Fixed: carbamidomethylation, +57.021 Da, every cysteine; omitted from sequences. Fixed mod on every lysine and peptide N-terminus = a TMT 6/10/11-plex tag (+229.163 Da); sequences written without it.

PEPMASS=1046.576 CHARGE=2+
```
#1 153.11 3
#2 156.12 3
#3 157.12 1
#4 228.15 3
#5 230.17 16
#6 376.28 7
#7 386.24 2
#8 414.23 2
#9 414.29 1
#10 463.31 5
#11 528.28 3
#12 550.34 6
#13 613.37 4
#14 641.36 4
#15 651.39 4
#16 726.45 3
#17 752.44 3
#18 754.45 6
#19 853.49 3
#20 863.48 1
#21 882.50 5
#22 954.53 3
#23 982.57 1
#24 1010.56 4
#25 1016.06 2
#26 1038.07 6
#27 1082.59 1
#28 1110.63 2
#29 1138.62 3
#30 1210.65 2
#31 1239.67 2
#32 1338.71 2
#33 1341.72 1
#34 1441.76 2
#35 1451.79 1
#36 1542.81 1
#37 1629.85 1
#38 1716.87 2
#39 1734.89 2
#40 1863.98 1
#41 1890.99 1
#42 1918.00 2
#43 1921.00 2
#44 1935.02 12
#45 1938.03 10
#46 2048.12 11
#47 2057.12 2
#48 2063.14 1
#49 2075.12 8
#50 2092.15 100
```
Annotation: 376.28 y1+ | 1716.87 b13+ | 641.36 b4-NH3+ | 882.50 b6-NH3+ | 1010.56 b7-NH3+ | 1451.79 b11-CH4SO+ | 1038.07 parent-NH3++ | 2092.15 parent+ | 230.17 cleaved tag
Assignment: SGQRQIQANM[Oxidation]RSNK [0.55]; alternatively none of these [0.45]

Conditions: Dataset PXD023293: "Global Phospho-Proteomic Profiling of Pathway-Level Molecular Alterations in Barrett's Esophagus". Species: Homo sapiens. Sample details: material: esophageal biopsy; multiplexed: Barrett's esophagus, paired adjacent normal and non-Barrett's control biopsies. Digest: trypsin. Spectrometer: Q Exactive HF-X. Fragment m/z values are singly charged equivalents where a charge could be assigned, and as recorded otherwise.